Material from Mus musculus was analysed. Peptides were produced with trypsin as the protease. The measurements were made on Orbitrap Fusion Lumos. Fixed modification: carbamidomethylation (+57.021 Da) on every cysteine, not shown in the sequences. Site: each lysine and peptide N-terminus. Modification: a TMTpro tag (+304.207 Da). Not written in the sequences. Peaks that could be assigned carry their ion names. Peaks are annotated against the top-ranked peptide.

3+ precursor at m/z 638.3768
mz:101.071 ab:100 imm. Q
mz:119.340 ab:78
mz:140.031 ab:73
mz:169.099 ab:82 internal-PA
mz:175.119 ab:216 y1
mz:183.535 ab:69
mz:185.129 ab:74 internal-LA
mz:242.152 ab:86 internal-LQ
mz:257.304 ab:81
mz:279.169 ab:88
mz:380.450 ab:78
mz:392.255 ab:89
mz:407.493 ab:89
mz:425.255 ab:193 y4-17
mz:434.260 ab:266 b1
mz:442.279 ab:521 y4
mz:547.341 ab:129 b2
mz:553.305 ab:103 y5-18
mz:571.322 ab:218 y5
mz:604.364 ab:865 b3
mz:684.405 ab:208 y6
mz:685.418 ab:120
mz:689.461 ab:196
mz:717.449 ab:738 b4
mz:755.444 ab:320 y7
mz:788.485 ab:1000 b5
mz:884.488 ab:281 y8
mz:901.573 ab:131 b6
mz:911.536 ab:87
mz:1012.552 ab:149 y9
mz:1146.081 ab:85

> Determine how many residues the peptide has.
15 residues.

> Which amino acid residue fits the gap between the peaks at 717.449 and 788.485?
Difference 71.036, in line with alanine (A) (residue mass 71.037).

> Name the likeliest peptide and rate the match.
* ELGLALQEALEPAVR, probability 99%